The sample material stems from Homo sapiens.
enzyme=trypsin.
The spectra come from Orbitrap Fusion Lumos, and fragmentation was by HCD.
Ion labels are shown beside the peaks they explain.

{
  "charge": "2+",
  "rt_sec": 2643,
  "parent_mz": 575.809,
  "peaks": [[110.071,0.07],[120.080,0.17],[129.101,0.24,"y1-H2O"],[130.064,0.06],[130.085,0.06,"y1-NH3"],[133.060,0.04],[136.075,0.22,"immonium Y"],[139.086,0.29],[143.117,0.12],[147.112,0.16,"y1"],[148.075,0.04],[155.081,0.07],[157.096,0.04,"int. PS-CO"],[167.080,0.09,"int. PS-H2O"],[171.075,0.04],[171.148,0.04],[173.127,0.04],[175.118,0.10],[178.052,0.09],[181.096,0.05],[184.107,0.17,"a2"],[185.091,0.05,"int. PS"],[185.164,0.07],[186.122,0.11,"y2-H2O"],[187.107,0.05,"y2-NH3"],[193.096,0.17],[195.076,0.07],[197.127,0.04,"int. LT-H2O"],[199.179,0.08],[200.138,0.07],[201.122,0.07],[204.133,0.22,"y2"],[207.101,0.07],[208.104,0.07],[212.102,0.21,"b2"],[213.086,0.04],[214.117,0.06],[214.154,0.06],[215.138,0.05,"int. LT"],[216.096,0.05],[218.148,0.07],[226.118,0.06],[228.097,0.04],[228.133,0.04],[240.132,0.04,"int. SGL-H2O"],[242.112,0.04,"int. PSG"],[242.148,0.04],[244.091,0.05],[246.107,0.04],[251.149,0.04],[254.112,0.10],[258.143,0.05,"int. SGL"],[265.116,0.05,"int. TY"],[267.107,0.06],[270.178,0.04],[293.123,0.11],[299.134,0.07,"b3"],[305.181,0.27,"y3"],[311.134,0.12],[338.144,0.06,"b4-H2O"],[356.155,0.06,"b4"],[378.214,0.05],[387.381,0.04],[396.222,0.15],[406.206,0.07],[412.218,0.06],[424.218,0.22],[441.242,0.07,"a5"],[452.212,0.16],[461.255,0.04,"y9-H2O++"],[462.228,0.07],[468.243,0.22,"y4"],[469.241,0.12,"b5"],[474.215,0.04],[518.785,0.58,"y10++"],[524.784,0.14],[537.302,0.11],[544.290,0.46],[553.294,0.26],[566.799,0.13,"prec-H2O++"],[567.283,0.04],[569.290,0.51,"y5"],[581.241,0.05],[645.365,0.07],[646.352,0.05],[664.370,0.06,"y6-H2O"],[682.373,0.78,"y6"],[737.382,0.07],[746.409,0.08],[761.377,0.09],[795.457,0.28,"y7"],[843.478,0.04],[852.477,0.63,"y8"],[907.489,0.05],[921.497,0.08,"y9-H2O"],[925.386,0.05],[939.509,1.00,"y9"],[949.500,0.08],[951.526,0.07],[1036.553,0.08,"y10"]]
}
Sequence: (+57.02)-GPSGLLTYTGK (medium, 80%); anything else (very low, 20%)
Observed mass: 1149.603 Da